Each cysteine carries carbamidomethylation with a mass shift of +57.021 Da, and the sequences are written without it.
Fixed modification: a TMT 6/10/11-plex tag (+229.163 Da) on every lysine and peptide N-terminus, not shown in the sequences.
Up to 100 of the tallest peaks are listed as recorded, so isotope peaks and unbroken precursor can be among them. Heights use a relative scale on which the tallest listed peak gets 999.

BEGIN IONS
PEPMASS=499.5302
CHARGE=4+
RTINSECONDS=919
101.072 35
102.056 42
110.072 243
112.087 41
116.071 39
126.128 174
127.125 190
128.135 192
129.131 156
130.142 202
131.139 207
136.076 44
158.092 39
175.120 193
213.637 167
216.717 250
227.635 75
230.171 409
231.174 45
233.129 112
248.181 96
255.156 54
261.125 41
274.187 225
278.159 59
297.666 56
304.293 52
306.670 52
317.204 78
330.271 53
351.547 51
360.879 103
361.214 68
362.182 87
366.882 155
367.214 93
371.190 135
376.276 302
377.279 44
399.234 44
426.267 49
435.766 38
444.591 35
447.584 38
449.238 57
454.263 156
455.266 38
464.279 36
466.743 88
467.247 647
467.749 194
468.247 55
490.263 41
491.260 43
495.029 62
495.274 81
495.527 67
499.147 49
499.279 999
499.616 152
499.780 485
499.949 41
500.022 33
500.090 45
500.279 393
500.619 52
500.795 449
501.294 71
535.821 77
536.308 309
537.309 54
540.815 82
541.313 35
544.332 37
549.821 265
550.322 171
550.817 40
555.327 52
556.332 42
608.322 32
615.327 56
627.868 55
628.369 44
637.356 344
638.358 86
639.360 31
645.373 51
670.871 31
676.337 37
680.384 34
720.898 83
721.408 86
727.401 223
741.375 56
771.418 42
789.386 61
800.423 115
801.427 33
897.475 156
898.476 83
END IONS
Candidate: SHTGEKPYTCK
Confidence: secure, 99%
Modified residues: only the fixed ones
Chemical formula: C79[13C]12H146N19[15N]3O25S
Calculated mass: 1994.0864 Da
Explained intensity: 48%
Precursor neutral mass: 1994.092 Da
Marked peaks: immonium E (102.06), immonium H (110.07), reporter ion (126.13), reporter ion (127.13), reporter ion (128.14), reporter ion (129.13), reporter ion (130.14), reporter ion (131.14), immonium Y (136.08), b2++ (227.64), cleaved tag (230.17), cleaved tag isotope (231.17), PY-CO internal (233.13), PY internal (261.13), b3++ (278.16), b4-H2O++ (297.67), b4++ (306.67), b1 (317.20), b5-H2O++ (362.18), b6+++ (366.88), b6+++ isotope (367.21), b5++ (371.19), y1 (376.28), y1 isotope (377.28), b7+++ (399.23), a2 (426.27), y5++ (449.24), b2 (454.26), b2 isotope (455.27), precursor-H2O++++ (495.03), precursor-NH3++++ (495.27), precursor-NH3++++ isotope (495.53), y2 (536.31), y2 isotope (537.31), b6-H2O++ (540.82), b6-H2O++ isotope (541.31), GEK internal (544.33), b6++ (549.82), b6++ isotope (550.32), y6++ (627.87), y6++ isotope (628.37), y3 (637.36), y3 isotope (638.36), y3 2nd isotope (639.36), b8-H2O++ (670.87), y8++ (720.90), b5 (741.38), y9++ (771.42), y4 (800.42), y4 isotope (801.43), y5 (897.48), y5 isotope (898.48)

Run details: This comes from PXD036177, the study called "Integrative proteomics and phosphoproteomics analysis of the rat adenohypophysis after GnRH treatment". In terms of species, the sample is from Rattus norvegicus. Sample conditions: material: adenohypophysis; multiplexed conditions: negative control and GnRH (gonadorelin) treated. The enzyme used for digestion was trypsin. Peptides were fragmented with HCD and the spectra were recorded on Q Exactive HF.